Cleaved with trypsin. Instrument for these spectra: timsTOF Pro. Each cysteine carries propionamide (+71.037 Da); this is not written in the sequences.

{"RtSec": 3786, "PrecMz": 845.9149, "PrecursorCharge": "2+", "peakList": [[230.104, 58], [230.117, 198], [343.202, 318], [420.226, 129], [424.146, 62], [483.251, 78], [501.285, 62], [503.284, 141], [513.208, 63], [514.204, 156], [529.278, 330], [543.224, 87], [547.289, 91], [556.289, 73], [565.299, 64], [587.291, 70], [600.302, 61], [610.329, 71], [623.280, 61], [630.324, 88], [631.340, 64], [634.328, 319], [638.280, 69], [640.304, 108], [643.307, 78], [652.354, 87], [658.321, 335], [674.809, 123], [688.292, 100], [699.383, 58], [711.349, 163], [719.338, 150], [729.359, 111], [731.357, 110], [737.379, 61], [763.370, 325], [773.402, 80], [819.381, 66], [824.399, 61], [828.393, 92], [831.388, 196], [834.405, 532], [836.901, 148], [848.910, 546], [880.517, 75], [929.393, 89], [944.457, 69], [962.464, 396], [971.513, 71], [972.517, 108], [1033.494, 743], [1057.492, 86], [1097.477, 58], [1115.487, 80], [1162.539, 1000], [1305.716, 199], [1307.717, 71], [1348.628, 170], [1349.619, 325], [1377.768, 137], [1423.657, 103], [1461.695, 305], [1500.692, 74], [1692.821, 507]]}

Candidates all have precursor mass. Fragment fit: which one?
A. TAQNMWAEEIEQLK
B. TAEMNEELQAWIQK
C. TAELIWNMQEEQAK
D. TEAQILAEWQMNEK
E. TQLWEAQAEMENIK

E, peptide TQLWEAQAEMENIK. Ion matches (b and y): 0 for A, 0 for B, 0 for C, 0 for D and 17 for E.

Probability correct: 0.99
Peaks accounted for: y10 1162.54; y9 1033.49; y7 834.41; y8 962.46; b5 658.32; b4 529.28; y6 763.37; y5 634.33; b3 343.20; y12 1461.70; b2 230.12; y11 1348.63; b6-H2O 711.35; parent-H2O 2+ 836.90; y4 503.28; y11 2+ 674.81; b6 729.36; y12 2+ 731.36; b5-H2O 640.30; a5 630.32; b9 1057.49; y8-H2O 944.46; a4 501.29